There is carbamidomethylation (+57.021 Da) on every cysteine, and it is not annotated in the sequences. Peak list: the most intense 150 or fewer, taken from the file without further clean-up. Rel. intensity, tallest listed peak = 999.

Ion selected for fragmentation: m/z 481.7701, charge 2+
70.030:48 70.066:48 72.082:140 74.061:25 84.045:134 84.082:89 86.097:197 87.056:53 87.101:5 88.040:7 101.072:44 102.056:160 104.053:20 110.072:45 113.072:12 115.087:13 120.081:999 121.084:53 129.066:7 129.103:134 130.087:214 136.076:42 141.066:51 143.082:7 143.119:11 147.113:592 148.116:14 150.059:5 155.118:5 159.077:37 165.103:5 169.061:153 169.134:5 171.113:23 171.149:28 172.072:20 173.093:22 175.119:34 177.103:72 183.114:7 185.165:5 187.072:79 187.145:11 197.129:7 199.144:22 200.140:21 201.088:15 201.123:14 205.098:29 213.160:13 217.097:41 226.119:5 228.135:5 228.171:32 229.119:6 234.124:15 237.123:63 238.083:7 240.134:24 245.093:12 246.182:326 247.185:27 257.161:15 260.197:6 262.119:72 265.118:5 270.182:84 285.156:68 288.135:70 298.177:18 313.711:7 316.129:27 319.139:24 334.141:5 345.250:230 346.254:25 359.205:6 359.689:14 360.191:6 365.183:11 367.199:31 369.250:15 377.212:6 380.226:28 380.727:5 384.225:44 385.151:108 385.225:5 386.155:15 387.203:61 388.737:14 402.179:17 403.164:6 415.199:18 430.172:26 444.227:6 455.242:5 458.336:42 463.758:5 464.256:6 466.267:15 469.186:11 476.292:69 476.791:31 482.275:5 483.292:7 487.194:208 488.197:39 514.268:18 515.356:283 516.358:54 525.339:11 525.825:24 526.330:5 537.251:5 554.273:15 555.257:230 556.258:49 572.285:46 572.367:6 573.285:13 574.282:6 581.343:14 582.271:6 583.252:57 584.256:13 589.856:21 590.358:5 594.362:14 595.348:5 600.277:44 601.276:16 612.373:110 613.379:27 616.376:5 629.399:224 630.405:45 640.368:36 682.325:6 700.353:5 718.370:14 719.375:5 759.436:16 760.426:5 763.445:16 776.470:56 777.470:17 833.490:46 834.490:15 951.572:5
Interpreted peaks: 147.113 = y1 +K, 246.182 = y2 +V, 345.250 = y3 +V, 458.336 = y4 +I, 515.356 = y5 +G, 629.399 = y6 +N, 776.470 = y7 +F, 388.737 = y7++, 833.490 = y8 +G, 187.072 = b2 +EG, 334.141 = b3 +F, 129.103 = y1-H2O, 130.087 = y1-NH3, 228.171 = y2-H2O, 612.373 = y6-NH3, 759.436 = y7-NH3, 380.226 = y7-NH3++, 169.061 = b2-H2O, 316.129 = b3-H2O, 430.172 = b4-H2O, 487.194 = b5-H2O, 600.277 = b6-H2O, 102.056 = a1, 159.077 = a2, 143.119 = internal GI-CO, 171.113 = internal GI, 171.149 = internal VV-CO, 172.072 = internal NG, 177.103 = internal GF-CO, 185.165 = internal IV-CO, 199.144 = internal VV, 205.098 = internal GF, 213.160 = internal IV, 234.124 = internal FN-CO, 262.119 = internal FN, 270.182 = internal GIV, 285.156 = internal NGI, 319.139 = internal GFN, 369.250 = internal GIVV, 384.225 = internal NGIV, 72.082 = imm. V, 84.045 = imm. E-H2O, 84.082 = imm. K-NH3, 86.097 = imm. L/I, 87.056 = imm. N, 120.081 = imm. F, 87.101 = imm. L/I 13C, 121.084 = imm. F 13C, 148.116 = y1 13C, 247.185 = y2 13C, 346.254 = y3 13C, 380.727 = y7-NH3++ 13C, 385.225 = internal NGIV 13C, 488.197 = b5-H2O 13C, 516.358 = y5 13C, 601.276 = b6-H2O 13C, 613.379 = y6-NH3 13C, 630.405 = y6 13C, 777.470 = y7 13C, 834.490 = y8 13C
Best candidate: EGFNGIVVK, 0.99
Modified residues: none
Calculated monoisotopic mass: 961.5233 Da
Bonds covered: 8 of 8
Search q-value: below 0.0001
Source protein: HAAAP family serine/threonine permease (GPY51_00505, A0A6L9JKY9)
Location: 329-337
Species: Photorhabdus laumondii
Observed mass: 961.526 Da
Order not shown by the fragments: none

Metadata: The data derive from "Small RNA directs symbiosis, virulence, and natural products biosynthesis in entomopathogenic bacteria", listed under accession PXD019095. The origin of the sample is Photorhabdus laumondii. The peptides result from digestion with trypsin. Instrument for these spectra: Q Exactive.